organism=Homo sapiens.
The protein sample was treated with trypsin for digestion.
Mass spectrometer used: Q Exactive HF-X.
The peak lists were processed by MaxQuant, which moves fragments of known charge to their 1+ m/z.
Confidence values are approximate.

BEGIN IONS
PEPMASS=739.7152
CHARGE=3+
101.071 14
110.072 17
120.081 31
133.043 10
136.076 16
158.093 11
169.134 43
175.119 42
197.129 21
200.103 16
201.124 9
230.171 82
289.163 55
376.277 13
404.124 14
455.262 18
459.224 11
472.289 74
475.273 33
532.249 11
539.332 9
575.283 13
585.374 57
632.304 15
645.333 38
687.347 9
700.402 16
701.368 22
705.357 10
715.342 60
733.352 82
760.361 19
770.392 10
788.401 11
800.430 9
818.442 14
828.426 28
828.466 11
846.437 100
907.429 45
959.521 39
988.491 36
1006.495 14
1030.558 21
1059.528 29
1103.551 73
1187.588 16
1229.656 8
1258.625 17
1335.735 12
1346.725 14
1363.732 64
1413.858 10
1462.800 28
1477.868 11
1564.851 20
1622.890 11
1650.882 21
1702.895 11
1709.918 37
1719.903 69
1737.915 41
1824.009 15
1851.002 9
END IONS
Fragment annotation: 101.071 = imm Q | 133.043 = imm C(cam) | 158.093 = y1-NH3 | 175.119 = y1 | 230.171 = whole tag | 404.124 = internal-C(+57.02)QD | 455.262 = y4-NH3 | 472.289 = y4 | 575.283 = b3 | 585.374 = y5 | 632.304 = b4 | 700.402 = y6 | 705.357 = a5 | 715.342 = b5-H2O | 733.352 = b5 | 818.442 = a6 | 828.426 = b6-H2O | 828.466 = y7 | 846.437 = b6 | 959.521 = b7 | 988.491 = y8 | 1030.558 = b8 | 1059.528 = y9 | 1187.588 = y10 | 1229.656 = b10 | 1258.625 = y11
Peptide candidates:
1. (+229.16)-C(+57.02)GQGTLLAQAC(+57.02)QDLPSIR, probability 99%
Mods: a TMT 6/10/11-plex tag on the N-terminus, carbamidomethylation on C1 and carbamidomethylation on C11
Molecular formula: C89[13C]4H158N27[15N]O30S2
Calculated mass: 2216.1245 Da
Mass error: -0.3 ppm
Matched intensity: 48%
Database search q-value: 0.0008
Protein's organism: Homo sapiens
Measured neutral mass: 2216.124 Da
Residues the ladder does not order: C1-Q3, P15-I17